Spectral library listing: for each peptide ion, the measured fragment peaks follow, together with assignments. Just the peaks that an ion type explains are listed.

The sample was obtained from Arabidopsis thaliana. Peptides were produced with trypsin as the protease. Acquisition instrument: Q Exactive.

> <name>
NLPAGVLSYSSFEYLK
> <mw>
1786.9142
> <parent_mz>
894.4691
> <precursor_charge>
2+
# m/z (Th)  Height  Annotation
423.262  90  y3+
438.271  91  int PAGVL
525.308  52  int PAGVLS
552.313  77  b6+
699.379  62  y5+
771.898  38  y14-H2O++
780.911  322  y14++
786.401  85  y6+
855.429  32  y7-H2O+
873.437  197  y7+
1036.500  284  y8+
1123.536  771  y9+
1236.621  1000  b12+
1335.686  133  y11+
1392.713  528  y12+
1463.756  313  y13+
1510.711  301  b14-H2O+
1560.802  896  y14+
ID confidence: 99%

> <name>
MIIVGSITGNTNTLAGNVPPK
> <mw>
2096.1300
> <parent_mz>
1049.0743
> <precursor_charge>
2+
# m/z (Th)  Height  Annotation
358.211  241  b3+
457.290  56  b4+
583.332  92  b6-H2O+
601.340  56  b6+
611.358  126  y6+
682.391  125  y7+
696.416  40  b7-H2O+
795.479  60  y8+
896.527  59  y9+
1010.574  122  y10+
1111.608  146  y11+
1225.650  138  y12+
1265.650  120  y13-NH3+
1282.679  660  y13+
1365.706  168  y14-H2O+
1383.729  1000  y14+
1496.814  253  y15+
1583.854  239  y16+
1622.845  183  y17-H2O+
1640.866  875  y17+
1739.936  295  y18+
ID confidence: 99%